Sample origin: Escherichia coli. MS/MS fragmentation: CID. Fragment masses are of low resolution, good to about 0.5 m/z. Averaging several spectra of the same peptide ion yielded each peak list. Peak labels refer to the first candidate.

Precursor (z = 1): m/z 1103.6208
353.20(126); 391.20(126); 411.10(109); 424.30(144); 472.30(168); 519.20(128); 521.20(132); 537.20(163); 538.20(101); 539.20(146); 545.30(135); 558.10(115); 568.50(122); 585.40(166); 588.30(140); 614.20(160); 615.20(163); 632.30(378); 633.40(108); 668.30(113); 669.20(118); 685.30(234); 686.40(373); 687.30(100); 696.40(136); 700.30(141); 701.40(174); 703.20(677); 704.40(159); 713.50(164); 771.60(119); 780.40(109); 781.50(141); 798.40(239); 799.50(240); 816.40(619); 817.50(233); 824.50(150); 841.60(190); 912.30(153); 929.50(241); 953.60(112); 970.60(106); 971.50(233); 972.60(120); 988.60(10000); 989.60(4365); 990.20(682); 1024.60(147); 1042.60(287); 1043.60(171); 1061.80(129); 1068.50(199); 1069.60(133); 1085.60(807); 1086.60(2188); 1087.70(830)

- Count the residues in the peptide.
  9 amino acid residues.

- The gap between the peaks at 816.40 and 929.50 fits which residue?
  A gap of 113.10 fits leucine or isoleucine (L/I), residue mass 113.08.

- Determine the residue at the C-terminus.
  R = arginine.

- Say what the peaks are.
  988.60 is y_8; 632.30 is b_5; 816.40 is b_7; 929.50 is b_8; 685.30 is b_6-18; 798.40 is b_7-18; 1085.60 is precursor-18; 1086.60 is precursor-17; 633.40 is b_5 isotope; 817.50 is b_7 isotope; 989.60 is y_8 isotope

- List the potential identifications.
  DFQQLALIR
Certainty: confident, 99%

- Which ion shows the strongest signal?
  At m/z 988.60 the ion is y_8, which denotes the last 8 residues (FQQLALIR), charge 1+.

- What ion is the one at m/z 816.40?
  m/z 816.40 corresponds to b_7, i.e. the first 7 residues (DFQQLAL), charge 1+.

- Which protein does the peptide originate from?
  Pantothenate synthetase (panC, P31663), residues 152 to 160.

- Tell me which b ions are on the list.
  b5, b7 and b8.